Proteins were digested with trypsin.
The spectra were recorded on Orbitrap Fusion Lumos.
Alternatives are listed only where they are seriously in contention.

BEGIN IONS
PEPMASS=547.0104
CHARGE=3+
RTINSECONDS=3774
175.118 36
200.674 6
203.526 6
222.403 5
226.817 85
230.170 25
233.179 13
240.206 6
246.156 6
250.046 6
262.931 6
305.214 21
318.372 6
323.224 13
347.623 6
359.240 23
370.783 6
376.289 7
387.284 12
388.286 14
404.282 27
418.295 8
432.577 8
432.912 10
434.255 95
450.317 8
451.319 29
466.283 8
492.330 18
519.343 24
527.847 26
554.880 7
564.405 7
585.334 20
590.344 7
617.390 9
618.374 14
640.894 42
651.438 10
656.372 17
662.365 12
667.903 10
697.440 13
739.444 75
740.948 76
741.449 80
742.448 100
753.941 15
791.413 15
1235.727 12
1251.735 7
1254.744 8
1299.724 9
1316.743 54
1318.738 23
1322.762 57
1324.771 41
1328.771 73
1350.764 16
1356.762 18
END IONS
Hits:
* [TMTpro]-VFK[TMTpro]APELAR [99%]
Mass error: -1.2 ppm | Bond coverage: 6 of 8 | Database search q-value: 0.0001
What each peak is:
175.118	y1+
246.156	y2+
359.240	y3+
585.334	y5+
656.372	y6+
618.374	y8++
404.282	b1+
492.330	b3++
527.847	b4++
640.894	b6++
697.440	b7++
376.289	a1+
305.214	whole tag